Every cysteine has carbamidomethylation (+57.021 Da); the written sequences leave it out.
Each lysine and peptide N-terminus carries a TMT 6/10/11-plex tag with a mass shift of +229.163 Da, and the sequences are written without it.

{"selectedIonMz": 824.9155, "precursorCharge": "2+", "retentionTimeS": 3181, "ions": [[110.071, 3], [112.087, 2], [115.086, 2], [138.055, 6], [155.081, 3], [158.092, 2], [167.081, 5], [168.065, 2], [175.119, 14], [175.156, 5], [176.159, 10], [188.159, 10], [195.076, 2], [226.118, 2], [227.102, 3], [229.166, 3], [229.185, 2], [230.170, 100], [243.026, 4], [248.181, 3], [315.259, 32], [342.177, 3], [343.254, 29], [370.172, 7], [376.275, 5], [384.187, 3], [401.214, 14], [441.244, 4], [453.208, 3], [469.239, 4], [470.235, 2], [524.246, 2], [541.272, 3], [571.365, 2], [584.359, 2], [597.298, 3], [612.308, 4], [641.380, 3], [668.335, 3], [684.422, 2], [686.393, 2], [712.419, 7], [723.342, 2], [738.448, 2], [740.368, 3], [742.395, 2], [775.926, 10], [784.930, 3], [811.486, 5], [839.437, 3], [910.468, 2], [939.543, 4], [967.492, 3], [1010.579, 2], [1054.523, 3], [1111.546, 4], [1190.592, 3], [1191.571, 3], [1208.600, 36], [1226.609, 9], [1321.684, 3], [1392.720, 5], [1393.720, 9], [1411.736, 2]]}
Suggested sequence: LPGSGAVQAAS[+79.9663]PER
Estimated probability: 0.99
Calculated monoisotopic mass: 1647.8184 Da
Error: -1.2 ppm
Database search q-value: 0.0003
From protein: Threonylcarbamoyl-AMP synthase (YRDC, Q86U90)
Residues: 50-63
Organism: Homo sapiens
Observed mass: 1647.816 Da
Residues the ladder does not order: P2-S4, A10-S11, P12-E13
Peaks accounted for: immonium R-NH3 112.087 | internal PG 155.081 | y1-NH3 158.092 | y1 175.119 | internal PE 227.102 | intact tag 230.170 | a1 315.259 | b1 343.254 | internal PGSGA 370.172 | y3-NH3 384.187 | y3 401.214 | internal PGSGAV 469.239 | y4-H3PO4 470.235 | y5-H3PO4 541.272 | b4 584.359 | y6-H3PO4 612.308 | b5 641.380 | a6 684.422 | b6 712.419 | y7-H3PO4 740.368 | p-H3PO4++ 775.926 | b7 811.486 | y8-H3PO4 839.437 | y9-H3PO4 910.468 | b8 939.543 | y10-H3PO4 967.492 | b9 1010.579 | y11-H3PO4 1054.523 | y12-H3PO4 1111.546 | y13-H3PO4 1208.600

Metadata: The origin of the sample is Homo sapiens. Sample details: strain: KKU-100; material: biliary tract cancer cells; extract: IMAC phosphopeptide enrichment. Proteins were proteolysed with trypsin. The mass spectrometer used for acquisition was Q Exactive.